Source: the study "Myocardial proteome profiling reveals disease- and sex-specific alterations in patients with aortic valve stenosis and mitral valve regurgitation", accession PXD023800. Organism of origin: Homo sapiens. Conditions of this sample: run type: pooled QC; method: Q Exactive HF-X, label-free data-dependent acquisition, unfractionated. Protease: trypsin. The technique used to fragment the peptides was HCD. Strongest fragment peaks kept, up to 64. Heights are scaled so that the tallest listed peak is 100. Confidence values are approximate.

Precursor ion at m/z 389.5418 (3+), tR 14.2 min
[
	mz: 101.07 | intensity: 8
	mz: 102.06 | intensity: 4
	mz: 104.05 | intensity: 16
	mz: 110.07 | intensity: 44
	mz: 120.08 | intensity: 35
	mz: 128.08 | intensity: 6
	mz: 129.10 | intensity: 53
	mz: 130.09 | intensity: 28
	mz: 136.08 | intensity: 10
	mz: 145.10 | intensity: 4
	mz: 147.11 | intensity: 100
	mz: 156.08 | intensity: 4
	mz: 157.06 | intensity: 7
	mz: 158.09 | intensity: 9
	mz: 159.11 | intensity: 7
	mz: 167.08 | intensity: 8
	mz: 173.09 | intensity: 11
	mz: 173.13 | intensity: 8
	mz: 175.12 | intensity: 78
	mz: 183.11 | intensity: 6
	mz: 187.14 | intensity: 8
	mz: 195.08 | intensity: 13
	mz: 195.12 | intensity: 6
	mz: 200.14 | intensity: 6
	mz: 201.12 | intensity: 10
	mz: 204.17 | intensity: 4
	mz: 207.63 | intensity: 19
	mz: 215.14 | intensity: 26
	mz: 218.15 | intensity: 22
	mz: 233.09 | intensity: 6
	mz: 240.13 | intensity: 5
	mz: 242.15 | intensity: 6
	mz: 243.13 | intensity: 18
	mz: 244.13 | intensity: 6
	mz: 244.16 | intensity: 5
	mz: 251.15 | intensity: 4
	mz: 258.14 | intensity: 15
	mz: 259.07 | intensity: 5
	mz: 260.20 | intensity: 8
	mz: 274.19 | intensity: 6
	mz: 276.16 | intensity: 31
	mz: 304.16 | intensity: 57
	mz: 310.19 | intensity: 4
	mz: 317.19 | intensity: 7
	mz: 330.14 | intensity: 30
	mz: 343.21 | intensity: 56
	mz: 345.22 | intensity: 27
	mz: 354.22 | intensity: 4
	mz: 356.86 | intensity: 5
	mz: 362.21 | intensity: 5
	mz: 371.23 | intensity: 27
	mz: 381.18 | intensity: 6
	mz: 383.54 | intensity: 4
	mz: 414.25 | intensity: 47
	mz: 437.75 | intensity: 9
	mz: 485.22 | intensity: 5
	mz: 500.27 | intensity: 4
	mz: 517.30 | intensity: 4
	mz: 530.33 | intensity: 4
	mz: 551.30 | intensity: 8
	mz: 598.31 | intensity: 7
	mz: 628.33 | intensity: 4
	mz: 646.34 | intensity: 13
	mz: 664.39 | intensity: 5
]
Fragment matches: y1 +R = 175.12, y3 +AA = 317.19, y4 +P = 414.25, y4(2+) = 207.63, y5 +H = 551.30, y5(2+) = 276.16, y6 +L = 664.39, y1-NH3 = 158.09, y8-NH3(2+) = 437.75, b2-NH3 = 259.07, b4-H2O = 485.22, b5-H2O = 598.31, a1 = 101.07, prec-H2O(3+) = 383.54, PAA internal = 240.13, imm M = 104.05, imm H = 110.07
Proposed peptide: QM[+15.9949]QVLHPAAR
Match confidence: confident, 99%
Also possible: none found
Mods: oxidation on M2; Formula: C49H83N17O14S; Calculated mass: 1165.6026 Da; Precursor mass error: +0.8 ppm; Explained intensity: 30%; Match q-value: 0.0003; Protein match: T-complex protein 1 subunit delta (CCT4, P50991); Species: Homo sapiens; Stretches of unproven order: Q1-V4